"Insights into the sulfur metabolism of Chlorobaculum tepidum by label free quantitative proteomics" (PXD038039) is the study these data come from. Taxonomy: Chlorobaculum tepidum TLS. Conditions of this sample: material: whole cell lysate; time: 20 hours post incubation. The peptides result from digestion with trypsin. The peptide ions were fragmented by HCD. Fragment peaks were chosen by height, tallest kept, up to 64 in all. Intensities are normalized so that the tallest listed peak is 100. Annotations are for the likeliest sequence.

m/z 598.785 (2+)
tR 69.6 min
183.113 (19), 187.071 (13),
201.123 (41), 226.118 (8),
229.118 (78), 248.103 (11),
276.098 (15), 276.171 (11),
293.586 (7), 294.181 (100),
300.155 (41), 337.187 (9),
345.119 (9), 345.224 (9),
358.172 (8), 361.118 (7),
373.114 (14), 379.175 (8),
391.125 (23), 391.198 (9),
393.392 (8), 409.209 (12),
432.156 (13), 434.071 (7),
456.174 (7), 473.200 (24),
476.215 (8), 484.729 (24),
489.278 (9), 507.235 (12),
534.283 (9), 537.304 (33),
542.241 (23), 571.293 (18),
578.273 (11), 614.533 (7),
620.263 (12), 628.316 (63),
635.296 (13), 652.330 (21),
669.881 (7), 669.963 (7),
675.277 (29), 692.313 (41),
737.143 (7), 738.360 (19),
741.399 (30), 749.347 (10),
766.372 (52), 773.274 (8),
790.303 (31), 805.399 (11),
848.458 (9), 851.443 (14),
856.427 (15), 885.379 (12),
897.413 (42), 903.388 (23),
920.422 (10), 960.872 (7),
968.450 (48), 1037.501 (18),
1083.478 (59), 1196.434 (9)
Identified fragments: {"294.181": "y2 +FK", "409.209": "y3 +D", "537.304": "y4 +K", "652.330": "y5 +D", "766.372": "y6 +N", "897.413": "y7 +M", "968.450": "y8 +A", "484.729": "y8++", "1083.478": "y9 +D", "542.241": "y9++", "229.118": "b2 +ID", "300.155": "b3 +A", "903.388": "b8", "276.171": "y2-H2O", "391.198": "y3-H2O", "749.347": "y6-NH3", "476.215": "y8-NH3++", "885.379": "b8-H2O", "201.123": "a2", "187.071": "int DA", "358.172": "int NDK", "361.118": "int MND", "432.156": "int DAMN", "473.200": "int NDKD"}
Rank 1: IDAMNDKDFK
Confidence: confident
Formula: C51H81N13O18S; Matched intensity: 55%; Bonds covered: 8 of 9; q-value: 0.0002; From protein: RNA-binding protein (CT0132, Q8KG36); Location: 59-68; Taxon: Chlorobaculum tepidum